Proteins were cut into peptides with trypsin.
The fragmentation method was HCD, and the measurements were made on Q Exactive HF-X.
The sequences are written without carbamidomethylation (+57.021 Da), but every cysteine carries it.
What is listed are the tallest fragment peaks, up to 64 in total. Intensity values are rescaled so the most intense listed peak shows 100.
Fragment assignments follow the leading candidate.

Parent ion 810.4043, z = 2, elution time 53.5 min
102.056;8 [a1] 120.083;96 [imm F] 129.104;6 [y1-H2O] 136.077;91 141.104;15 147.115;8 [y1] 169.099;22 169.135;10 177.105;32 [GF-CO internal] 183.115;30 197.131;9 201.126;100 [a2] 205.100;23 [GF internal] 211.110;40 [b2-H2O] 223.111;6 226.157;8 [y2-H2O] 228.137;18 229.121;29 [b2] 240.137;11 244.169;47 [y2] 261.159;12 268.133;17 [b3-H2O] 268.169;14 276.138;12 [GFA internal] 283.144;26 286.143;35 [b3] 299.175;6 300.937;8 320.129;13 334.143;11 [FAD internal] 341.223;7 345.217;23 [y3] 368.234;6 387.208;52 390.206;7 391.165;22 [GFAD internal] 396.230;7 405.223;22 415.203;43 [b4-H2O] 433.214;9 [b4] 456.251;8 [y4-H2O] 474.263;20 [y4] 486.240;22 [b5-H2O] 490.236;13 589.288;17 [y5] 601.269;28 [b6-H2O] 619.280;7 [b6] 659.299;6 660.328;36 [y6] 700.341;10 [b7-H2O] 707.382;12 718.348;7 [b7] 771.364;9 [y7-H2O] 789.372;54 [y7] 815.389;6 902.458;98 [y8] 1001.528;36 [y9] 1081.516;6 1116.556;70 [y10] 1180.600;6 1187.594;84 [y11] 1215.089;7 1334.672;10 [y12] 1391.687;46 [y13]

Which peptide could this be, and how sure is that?
EVGFADVLEADETPK
Confidence: high